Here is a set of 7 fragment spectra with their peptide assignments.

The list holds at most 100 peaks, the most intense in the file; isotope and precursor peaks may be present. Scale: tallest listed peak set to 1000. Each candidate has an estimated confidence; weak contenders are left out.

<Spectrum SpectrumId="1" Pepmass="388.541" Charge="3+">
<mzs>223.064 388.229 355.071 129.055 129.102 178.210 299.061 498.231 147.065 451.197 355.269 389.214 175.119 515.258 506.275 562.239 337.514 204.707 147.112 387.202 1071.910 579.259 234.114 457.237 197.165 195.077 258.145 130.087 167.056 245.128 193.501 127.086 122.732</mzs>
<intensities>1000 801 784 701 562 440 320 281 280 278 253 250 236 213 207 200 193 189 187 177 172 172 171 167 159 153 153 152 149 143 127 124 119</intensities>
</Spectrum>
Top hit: KLIETQM[Oxidation]ER 90%
Chemical formula: C48H86N14O17S
Interpreted peaks: 175.119 [y1] | 355.269 [b3] | 387.202 [y3-CH4SO] | 451.197 [y3] | 515.258 [y4-CH4SO] | 562.239 [y4-NH3] | 579.259 [y4]

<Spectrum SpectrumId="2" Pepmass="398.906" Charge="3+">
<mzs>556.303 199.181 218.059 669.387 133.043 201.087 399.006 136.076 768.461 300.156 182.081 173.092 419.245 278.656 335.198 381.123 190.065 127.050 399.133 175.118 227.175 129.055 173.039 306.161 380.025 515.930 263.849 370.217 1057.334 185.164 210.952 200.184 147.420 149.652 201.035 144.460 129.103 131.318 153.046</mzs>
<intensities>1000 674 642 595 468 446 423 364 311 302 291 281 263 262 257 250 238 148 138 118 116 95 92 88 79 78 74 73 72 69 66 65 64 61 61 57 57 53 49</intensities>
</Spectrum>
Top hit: LIAEVLHIMR 99%
Chemical formula: C54H95N15O13S
Interpreted peaks: 173.092 [internal AE-CO] | 175.118 [y1] | 199.181 [a2] | 200.184 [a2 13C] | 201.087 [internal AE] | 227.175 [b2] | 278.656 [y4++] | 300.156 [internal AEV] | 306.161 [y2] | 335.198 [y5++] | 419.245 [y3] | 556.303 [y4] | 669.387 [y5] | 768.461 [y6]

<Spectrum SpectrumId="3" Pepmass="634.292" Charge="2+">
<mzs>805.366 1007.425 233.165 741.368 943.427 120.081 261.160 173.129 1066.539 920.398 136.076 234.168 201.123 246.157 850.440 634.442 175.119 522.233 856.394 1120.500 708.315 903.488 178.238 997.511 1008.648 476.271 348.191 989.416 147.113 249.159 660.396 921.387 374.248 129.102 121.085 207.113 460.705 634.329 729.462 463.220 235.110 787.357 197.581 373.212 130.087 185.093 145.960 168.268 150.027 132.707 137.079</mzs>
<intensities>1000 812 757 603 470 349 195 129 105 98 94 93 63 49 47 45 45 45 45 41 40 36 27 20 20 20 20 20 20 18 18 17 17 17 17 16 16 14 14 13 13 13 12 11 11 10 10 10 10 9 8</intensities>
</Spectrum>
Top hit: FISDPWM[Oxidation]EAR 99%
Chemical formula: C57H82N14O17S | Protein match: Cystathionine beta-synthase (LOC113504890, A0A7E5WSQ6)
Interpreted peaks: 120.081 [imm(F)] | 121.085 [imm(F) 13C] | 173.129 [internal IS-CO] | 175.119 [y1] | 201.123 [internal IS] | 233.165 [a2] | 234.168 [a2 13C] | 246.157 [y2] | 261.160 [b2] | 348.191 [b3] | 460.705 [y7++] | 463.220 [b4] | 522.233 [y4] | 708.315 [y5] | 741.368 [y6-CH4SO] | 787.357 [y6-H2O] | 805.366 [y6] | 856.394 [y7-CH4SO] | 920.398 [y7] | 943.427 [y8-CH4SO] | 989.416 [y8-H2O] | 1007.425 [y8] | 1120.500 [y9]

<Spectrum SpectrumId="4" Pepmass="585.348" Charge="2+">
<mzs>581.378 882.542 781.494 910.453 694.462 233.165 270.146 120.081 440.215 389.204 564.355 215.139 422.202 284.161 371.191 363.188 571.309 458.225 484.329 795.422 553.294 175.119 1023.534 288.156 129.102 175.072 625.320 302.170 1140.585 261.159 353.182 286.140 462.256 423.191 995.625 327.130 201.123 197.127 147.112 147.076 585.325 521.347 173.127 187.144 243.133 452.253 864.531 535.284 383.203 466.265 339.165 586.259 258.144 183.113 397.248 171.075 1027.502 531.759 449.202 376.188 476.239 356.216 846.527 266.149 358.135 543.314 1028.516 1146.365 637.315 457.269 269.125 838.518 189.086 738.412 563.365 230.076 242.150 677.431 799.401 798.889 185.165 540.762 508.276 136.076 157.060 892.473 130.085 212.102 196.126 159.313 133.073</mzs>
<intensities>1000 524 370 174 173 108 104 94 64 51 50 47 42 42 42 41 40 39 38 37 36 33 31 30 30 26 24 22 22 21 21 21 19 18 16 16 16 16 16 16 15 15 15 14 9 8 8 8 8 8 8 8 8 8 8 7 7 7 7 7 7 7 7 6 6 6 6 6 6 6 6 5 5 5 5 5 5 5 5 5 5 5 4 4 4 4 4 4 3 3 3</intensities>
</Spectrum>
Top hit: SSITSLPPLVR 99%
Chemical formula: C52H92N14O16 | Protein match: Leucine-rich repeat protein soc-2 homolog (LOC113505955, A0A7E5WWH1)
Interpreted peaks: 147.076 [a2] | 157.060 [b2-H2O] | 171.075 [internal TS-H2O] | 173.127 [internal SI-CO] | 175.072 [b2] | 175.119 [y1] | 183.113 [internal SI-H2O] | 187.144 [internal IT-CO] | 189.086 [internal TS] | 197.127 [internal IT-H2O] | 201.123 [internal SI] | 215.139 [internal IT] | 270.146 [b3-H2O] | 284.161 [internal SIT-H2O] | 288.156 [b3] | 302.170 [internal SIT] | 371.191 [b4-H2O] | 389.204 [b4] | 458.225 [b5-H2O] | 476.239 [b5] | 484.329 [y4] | 564.355 [y5-NH3] | 571.309 [b6-H2O] | 581.378 [y5] | 677.431 [y6-NH3] | 694.462 [y6] | 781.494 [y7] | 864.531 [y8-H2O] | 882.542 [y8] | 995.625 [y9]

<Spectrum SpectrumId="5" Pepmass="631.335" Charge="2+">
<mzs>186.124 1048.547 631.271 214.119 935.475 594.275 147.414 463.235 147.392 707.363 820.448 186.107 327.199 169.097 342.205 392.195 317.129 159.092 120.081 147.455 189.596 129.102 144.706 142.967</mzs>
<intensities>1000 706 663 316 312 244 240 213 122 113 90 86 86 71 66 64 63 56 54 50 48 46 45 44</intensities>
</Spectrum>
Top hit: NVLDLLMANMK 99%
Chemical formula: C54H96N14O16S2 | Protein match: Maternal protein tudor-like isoform X1 (LOC113498000, A0A7E5VZE7)
Interpreted peaks: 129.102 [y1-H2O] | 186.124 [a2] | 214.119 [b2] | 317.129 [internal MAN] | 327.199 [b3] | 342.205 [internal LDL] | 392.195 [y3] | 463.235 [y4] | 594.275 [y5] | 707.363 [y6] | 820.448 [y7] | 935.475 [y8] | 1048.547 [y9]

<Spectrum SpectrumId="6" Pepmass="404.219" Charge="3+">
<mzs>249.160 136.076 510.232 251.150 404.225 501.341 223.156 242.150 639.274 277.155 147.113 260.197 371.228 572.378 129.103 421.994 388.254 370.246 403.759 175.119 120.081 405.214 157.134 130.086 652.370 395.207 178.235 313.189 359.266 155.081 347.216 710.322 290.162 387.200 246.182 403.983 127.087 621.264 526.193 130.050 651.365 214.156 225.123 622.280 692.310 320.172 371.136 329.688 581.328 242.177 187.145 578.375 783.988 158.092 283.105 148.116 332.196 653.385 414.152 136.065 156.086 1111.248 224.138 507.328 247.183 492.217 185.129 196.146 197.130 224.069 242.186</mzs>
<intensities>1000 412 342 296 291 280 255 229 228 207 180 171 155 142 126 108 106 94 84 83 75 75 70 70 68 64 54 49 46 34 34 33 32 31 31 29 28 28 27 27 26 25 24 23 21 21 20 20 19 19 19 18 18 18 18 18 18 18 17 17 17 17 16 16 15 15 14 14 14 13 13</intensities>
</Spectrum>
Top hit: HISGDEALQLK 99%
Chemical formula: C52H87N15O18
Interpreted peaks: 129.103 [y1-H2O] | 130.086 [y1-NH3] | 147.113 [y1] | 148.116 [y1 13C] | 157.134 [internal AL-CO] | 185.129 [internal AL] | 214.156 [internal LQ-CO] | 223.156 [a2] | 242.150 [internal LQ] | 242.186 [y2-H2O] | 251.150 [b2] | 260.197 [y2] | 313.189 [internal ALQ] | 320.172 [b3-H2O] | 370.246 [y3-H2O] | 371.228 [y3-NH3] | 388.254 [y3] | 395.207 [b4] | 492.217 [b5-H2O] | 501.341 [y4] | 510.232 [b5] | 572.378 [y5] | 621.264 [b6-H2O] | 639.274 [b6]

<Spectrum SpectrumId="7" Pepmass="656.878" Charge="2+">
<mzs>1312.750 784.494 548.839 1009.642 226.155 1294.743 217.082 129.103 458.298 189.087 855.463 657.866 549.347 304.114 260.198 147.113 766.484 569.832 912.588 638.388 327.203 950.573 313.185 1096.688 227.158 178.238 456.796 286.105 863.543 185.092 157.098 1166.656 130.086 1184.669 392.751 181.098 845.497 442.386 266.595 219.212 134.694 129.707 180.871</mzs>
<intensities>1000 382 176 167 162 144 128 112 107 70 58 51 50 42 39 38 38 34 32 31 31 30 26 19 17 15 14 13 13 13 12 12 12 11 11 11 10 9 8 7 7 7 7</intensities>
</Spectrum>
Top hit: SESPKPTKPTLK 99%
Chemical formula: C58H101N15O19 | Protein match: DNA polymerase (LOC113492873, A0A7E5VDK4)
Interpreted peaks: 129.103 [y1-H2O] | 130.086 [y1-NH3] | 147.113 [y1] | 157.098 [internal SP-CO] | 185.092 [internal SP] | 189.087 [a2] | 217.082 [b2] | 226.155 [internal PK] | 227.158 [internal PK 13C] | 260.198 [y2] | 286.105 [b3-H2O] | 304.114 [b3] | 313.185 [internal SPK] | 327.203 [internal KPT] | 392.751 [y7++] | 456.796 [y8++] | 458.298 [y4] | 548.839 [y10++] | 638.388 [internal PTKPTL] | 766.484 [y7-H2O] | 784.494 [y7] | 855.463 [b8] | 912.588 [y8] | 1009.642 [y9] | 1312.750 [precursor]

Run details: The study's record names Spodoptera frugiperda and Trichoplusia ni. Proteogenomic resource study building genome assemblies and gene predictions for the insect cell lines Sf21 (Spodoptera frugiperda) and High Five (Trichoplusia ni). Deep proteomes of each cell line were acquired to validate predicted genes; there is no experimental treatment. Digestion: trypsin. Peaks come from MaxQuant's processed lists, in which most multiply charged fragments are given as 1+.